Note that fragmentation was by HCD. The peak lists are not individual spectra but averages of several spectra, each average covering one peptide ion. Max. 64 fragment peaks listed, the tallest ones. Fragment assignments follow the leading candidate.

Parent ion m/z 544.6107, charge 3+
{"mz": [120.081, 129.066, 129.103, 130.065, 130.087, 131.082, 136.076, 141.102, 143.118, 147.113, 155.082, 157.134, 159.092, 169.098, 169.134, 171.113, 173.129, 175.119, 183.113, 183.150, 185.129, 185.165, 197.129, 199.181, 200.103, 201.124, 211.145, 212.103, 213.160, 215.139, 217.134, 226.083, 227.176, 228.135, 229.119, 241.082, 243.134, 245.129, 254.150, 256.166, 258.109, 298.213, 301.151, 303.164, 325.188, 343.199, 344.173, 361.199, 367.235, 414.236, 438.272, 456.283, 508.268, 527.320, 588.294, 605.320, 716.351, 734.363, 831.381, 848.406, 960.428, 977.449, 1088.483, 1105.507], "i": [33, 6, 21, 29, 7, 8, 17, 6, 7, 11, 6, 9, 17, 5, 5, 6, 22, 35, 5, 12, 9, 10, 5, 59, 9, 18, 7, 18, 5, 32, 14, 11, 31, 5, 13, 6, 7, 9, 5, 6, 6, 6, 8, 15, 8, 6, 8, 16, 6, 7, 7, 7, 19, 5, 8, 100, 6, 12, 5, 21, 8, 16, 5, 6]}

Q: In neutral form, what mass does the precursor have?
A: Take the m/z, subtract 1.00728, multiply what remains by 3, and you get 1630.810 Da.

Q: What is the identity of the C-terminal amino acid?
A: R, that is, arginine.

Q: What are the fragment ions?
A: {"175.12": "y1", "361.20": "y2", "508.27": "y3", "605.32": "y4", "303.16": "y4++", "734.36": "y5", "848.41": "y6", "977.45": "y7", "1105.51": "y8", "227.18": "b2", "298.21": "b3", "456.28": "b5", "527.32": "b6", "344.17": "y2-NH3", "588.29": "y4-NH3", "716.35": "y5-H2O", "831.38": "y6-NH3", "960.43": "y7-NH3", "1088.48": "y8-NH3", "367.24": "b4-H2O", "438.27": "b5-H2O", "199.18": "a2", "157.13": "LA-CO internal", "185.13": "LA internal", "200.10": "AQ internal", "217.13": "PF-CO internal", "245.13": "PF internal", "258.11": "QE internal", "301.15": "ASAA internal", "343.20": "LASA internal", "120.08": "immonium F", "159.09": "immonium W"}

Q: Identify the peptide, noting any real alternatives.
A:
1. LLASAAQENEPFWR, 0.99

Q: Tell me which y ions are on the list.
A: y1, y2, y3, y4, y5, y6, y7 and y8.

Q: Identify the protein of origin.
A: Peptidase B (pepB, P37095), residues 331 to 344.

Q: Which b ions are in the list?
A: b2, b3, b5 and b6.

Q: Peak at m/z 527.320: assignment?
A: The ion observed at m/z 527.320 is b6. It represents the first 6 residues (LLASAA), charge 1+.